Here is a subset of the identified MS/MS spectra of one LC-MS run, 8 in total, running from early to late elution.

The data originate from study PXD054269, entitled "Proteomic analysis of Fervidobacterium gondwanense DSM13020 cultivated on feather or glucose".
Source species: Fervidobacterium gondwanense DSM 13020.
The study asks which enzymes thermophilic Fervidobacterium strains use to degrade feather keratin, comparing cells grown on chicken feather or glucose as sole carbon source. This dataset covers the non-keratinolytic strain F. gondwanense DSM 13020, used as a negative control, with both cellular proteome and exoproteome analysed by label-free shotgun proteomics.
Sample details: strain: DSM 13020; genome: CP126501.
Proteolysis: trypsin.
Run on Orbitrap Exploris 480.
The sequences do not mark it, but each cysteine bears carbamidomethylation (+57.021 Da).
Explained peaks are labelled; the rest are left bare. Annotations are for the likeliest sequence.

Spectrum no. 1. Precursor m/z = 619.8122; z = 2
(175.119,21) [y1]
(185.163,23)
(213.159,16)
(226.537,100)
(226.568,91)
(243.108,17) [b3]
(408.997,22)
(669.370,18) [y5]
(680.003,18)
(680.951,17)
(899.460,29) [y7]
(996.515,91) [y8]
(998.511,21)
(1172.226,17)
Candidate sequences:
#1 GGQPTEFLAYR [0.90]
Precursor neutral mass: 1237.610 Da

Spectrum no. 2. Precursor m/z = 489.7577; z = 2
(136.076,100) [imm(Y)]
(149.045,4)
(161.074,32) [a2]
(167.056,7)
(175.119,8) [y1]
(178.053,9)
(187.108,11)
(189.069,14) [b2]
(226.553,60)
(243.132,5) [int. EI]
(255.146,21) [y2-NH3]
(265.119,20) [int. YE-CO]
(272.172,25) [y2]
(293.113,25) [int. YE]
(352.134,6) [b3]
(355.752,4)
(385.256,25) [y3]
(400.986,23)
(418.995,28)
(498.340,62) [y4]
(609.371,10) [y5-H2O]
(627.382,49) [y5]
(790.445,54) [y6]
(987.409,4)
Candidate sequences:
#1 GMYEILPR [0.99]
Precursor neutral mass: 977.501 Da

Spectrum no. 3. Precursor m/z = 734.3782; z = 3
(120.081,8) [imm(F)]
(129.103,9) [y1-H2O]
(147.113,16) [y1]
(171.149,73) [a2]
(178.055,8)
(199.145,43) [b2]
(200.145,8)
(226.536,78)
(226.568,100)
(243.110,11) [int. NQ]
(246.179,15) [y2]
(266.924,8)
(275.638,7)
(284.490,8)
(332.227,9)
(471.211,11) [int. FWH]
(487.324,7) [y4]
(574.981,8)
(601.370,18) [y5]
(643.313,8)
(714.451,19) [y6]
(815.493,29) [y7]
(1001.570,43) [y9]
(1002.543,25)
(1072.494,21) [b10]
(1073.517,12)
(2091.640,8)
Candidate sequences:
#1 VVFWHAM[Oxidation]GGAQGETLNQIVK [0.90]
Precursor neutral mass: 2200.113 Da

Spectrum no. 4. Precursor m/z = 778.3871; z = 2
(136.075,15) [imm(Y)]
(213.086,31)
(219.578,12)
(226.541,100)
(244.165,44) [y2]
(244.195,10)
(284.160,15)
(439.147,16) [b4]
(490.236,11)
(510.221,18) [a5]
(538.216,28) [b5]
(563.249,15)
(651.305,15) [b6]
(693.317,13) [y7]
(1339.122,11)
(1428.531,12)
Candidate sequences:
#1 [Gln->pyro-Glu]-QDPDVIVIGGYGDPK [0.90]
Precursor neutral mass: 1554.760 Da

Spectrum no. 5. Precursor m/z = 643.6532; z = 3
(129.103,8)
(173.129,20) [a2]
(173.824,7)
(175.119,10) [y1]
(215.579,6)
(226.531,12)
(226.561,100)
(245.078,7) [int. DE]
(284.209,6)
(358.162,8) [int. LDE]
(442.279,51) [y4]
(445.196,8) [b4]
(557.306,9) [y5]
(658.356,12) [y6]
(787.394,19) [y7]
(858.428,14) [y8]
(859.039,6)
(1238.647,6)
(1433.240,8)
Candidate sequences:
#1 SLDELIEEAAAETDPAVR [0.90]
Precursor neutral mass: 1927.938 Da

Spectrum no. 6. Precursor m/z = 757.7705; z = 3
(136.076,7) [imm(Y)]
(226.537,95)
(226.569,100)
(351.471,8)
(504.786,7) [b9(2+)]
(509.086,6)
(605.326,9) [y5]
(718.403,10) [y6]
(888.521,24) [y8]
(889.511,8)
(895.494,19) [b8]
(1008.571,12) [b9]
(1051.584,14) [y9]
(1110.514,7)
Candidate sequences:
#1 LVEKNPDVIVIYGLITDTIR [0.90]
Precursor neutral mass: 2270.290 Da

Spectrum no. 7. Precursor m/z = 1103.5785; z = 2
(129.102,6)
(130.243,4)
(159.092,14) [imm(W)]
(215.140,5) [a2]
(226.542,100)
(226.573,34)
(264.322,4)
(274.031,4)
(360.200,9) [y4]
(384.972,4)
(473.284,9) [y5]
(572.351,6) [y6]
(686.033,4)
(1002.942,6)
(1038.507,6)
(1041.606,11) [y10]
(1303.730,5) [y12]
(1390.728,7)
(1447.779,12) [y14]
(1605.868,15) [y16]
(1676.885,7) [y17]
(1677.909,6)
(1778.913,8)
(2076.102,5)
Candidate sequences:
#1 ELWTAGTGSYVNELIVIAGGR [0.90]
Precursor neutral mass: 2205.142 Da

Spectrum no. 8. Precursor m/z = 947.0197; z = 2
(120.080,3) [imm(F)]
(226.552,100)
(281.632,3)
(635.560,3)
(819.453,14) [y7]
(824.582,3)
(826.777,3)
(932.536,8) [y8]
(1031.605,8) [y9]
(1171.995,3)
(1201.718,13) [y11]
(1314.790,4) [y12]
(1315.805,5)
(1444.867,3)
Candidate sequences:
#1 SSAGFELGLVIPMFGLVR [0.90]
Precursor neutral mass: 1892.025 Da